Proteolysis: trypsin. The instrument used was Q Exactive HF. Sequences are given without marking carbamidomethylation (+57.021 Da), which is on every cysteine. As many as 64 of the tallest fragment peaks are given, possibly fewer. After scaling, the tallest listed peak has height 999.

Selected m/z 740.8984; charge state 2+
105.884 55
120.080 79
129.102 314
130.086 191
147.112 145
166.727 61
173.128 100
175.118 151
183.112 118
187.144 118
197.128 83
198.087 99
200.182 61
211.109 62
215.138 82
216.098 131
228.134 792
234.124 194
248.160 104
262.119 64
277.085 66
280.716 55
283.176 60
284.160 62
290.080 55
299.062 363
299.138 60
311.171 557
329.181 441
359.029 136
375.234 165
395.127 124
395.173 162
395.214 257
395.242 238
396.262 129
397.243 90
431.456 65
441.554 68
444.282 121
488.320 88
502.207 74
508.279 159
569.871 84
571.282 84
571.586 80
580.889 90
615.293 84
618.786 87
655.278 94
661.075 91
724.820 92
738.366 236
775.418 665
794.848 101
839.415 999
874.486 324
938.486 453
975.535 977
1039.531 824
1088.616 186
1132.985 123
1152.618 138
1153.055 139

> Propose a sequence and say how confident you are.
1. LNTLTVTTEM[+15.9949]ITK, very high, 99%

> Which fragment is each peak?
129.102 is y1-H2O; 130.086 is y1-NH3; 147.112 is y1; 187.144 is TL-CO internal; 197.128 is TL-H2O internal; 198.087 is NT-H2O internal; 211.109 is b2-NH3; 215.138 is TL internal; 216.098 is NT internal; 228.134 is b2; 248.160 is y2; 277.085 is EM[+15.9949] internal; 311.171 is b3-H2O; 329.181 is b3; 444.282 is y4-CH4SO; 508.279 is y4; 738.366 is y6; 775.418 is y7-CH4SO; 839.415 is y7; 874.486 is y8-CH4SO; 938.486 is y8; 975.535 is y9-CH4SO; 1039.531 is y9; 1088.616 is y10-CH4SO; 1152.618 is y10

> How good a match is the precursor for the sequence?
Compared with the calculated m/z (740.9000), the error amounts to -2.2 ppm.

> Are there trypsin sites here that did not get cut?
Zero missed sites.